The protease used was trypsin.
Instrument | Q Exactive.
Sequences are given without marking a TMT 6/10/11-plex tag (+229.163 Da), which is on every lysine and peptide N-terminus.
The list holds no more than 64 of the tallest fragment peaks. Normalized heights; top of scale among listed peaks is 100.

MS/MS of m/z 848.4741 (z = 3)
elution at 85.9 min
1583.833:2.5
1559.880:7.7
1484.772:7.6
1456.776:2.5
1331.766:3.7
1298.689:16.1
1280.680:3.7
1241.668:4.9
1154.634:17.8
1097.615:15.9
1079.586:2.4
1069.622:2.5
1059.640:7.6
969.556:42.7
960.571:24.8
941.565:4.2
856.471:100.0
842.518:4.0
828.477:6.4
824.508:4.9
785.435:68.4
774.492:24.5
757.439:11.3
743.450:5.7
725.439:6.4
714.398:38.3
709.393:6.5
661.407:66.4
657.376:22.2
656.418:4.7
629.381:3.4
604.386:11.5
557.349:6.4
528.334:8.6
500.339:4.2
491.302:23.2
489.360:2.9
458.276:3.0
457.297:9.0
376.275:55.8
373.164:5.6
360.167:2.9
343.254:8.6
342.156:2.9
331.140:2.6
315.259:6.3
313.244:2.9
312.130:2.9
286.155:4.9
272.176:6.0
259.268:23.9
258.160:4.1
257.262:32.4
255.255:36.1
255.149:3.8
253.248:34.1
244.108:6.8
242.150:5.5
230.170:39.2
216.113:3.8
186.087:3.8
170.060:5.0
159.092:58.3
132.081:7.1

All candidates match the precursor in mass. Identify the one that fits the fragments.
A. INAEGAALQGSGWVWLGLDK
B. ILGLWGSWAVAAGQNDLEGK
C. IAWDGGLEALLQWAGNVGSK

Candidate A: INAEGAALQGSGWVWLGLDK.

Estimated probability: 99%
Peak assignments:
  159.092 W immonium
  186.087 NA internal
  216.113 GW-CO internal
  230.170 whole tag
  242.150 LQ internal
  244.108 GW internal
  258.160 WV-CO internal
  286.155 WV internal
  315.259 a1
  331.140 SGW internal
  343.254 b1
  376.275 y1
  457.297 b2
  491.302 y2
  500.339 a3
  528.334 b3
  604.386 y3
  629.381 a4
  657.376 b4
  661.407 y4
  714.398 b5
  757.439 a6
  774.492 y5
  785.435 b6
  828.477 a7
  856.471 b7
  941.565 a8
  960.571 y6
  969.556 b8
  1059.640 y7
  1069.622 a9
  1097.615 b9
  1154.634 b10
  1241.668 b11
  1280.680 b12-H2O
  1298.689 b12
  1456.776 a13
  1484.772 b13
  1583.833 b14